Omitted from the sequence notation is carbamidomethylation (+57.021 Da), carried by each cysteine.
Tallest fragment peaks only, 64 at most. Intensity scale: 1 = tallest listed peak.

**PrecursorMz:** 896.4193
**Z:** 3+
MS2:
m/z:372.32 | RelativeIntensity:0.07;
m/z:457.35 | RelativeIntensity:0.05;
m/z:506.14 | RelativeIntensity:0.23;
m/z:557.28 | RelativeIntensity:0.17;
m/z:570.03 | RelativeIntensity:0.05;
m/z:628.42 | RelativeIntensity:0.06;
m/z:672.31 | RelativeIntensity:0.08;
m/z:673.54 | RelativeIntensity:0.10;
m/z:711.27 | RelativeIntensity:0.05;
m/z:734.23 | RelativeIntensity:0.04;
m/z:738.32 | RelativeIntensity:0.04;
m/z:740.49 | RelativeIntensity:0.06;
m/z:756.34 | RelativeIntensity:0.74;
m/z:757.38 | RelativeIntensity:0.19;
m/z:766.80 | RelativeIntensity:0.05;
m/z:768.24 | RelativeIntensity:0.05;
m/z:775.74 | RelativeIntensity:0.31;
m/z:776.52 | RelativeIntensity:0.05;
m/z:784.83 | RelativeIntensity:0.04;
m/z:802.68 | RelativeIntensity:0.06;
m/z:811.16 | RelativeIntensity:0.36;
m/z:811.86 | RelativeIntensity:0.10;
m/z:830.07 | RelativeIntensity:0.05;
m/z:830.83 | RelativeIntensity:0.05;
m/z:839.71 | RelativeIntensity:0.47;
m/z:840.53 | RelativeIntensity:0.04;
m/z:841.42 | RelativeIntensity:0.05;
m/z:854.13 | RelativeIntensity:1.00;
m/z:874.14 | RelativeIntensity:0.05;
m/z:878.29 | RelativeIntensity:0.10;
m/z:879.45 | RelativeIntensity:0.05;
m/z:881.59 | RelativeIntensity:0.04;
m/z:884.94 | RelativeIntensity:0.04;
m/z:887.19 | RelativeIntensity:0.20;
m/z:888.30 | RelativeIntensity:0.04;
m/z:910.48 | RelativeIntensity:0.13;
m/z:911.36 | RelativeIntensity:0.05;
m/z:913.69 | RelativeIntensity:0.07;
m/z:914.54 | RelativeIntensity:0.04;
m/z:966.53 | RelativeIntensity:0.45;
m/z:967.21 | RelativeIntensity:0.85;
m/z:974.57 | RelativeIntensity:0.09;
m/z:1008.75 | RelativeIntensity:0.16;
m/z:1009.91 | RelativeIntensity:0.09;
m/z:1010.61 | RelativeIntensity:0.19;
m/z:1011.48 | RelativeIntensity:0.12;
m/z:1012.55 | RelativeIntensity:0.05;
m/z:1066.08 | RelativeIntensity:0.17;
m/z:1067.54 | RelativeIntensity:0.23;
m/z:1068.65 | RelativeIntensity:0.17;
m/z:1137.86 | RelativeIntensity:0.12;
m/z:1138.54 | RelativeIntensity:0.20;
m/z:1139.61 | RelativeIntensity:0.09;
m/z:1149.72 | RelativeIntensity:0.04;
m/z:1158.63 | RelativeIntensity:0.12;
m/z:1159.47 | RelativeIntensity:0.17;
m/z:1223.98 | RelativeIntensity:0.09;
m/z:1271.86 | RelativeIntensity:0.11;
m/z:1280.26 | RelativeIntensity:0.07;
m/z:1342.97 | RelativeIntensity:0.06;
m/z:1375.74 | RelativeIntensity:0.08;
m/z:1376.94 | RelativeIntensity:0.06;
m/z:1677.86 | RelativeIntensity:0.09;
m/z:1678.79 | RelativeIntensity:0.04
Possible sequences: none found

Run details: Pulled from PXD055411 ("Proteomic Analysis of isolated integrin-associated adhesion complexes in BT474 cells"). organism=Homo sapiens. Sample details: strain: BT474; material: isolated integrin-associated adhesion complexes. The spectra were recorded on LTQ FT. Fragment tolerance: 0.5 m/z.